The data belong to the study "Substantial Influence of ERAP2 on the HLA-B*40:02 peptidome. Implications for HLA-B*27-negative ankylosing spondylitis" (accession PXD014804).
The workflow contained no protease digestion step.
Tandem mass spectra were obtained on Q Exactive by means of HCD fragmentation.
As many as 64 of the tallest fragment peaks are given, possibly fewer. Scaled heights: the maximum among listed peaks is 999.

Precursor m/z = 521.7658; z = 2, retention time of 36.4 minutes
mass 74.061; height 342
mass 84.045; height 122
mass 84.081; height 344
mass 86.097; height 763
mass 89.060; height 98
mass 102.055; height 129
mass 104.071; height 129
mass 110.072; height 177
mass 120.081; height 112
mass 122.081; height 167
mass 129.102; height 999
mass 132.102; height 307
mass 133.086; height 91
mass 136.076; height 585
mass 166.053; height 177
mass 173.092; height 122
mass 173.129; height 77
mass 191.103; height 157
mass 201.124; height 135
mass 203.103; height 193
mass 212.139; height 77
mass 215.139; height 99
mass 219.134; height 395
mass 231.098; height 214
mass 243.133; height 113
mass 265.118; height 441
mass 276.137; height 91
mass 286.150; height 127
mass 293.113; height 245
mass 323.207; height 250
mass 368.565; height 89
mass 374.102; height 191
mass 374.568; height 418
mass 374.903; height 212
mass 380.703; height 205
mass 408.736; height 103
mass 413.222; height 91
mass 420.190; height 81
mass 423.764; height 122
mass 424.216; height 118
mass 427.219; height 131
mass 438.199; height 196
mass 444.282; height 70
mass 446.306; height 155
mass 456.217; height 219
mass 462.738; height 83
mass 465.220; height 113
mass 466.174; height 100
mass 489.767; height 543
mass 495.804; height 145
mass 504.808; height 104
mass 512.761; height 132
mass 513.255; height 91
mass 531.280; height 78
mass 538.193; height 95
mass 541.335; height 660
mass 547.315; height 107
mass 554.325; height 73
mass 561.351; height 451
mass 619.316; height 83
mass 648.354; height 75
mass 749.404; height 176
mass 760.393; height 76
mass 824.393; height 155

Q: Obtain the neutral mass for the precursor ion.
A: Result 1041.517 Da; calc: (m/z − 1.00728) × 2.

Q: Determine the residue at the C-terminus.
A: It is leucine or isoleucine (L/I).

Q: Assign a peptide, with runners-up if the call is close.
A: [Gln->pyro-Glu]-QDM[Oxidation]KPPKSL
Probability: 99%

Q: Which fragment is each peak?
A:
a1+	84.045
immonium K-NH3	84.081
immonium L/I	86.097
y1+	132.102
y2-H2O+	201.124
y2+	219.134
int. KPP	323.207
b3+	374.102
y7++	408.736
b4-CH4SO+	438.199
y4+	444.282
b8++	456.217
precursor-CH4SO++	489.767
precursor-H2O++	512.761
precursor-NH3++	513.255
y5+	541.335
b7-CH4SO+	760.393
b7+	824.393

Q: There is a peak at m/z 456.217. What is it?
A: Ion: b8++. m/z: 456.217. Corresponds to the first 8 residues (QDMKPPKS), charge 2+.

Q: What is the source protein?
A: DNA replication complex GINS protein PSF1 (GINS1, Q14691), residues 138 to 146.

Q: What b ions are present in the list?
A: b3, b7 and b8.

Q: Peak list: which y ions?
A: y1, y2, y4, y5 and y7.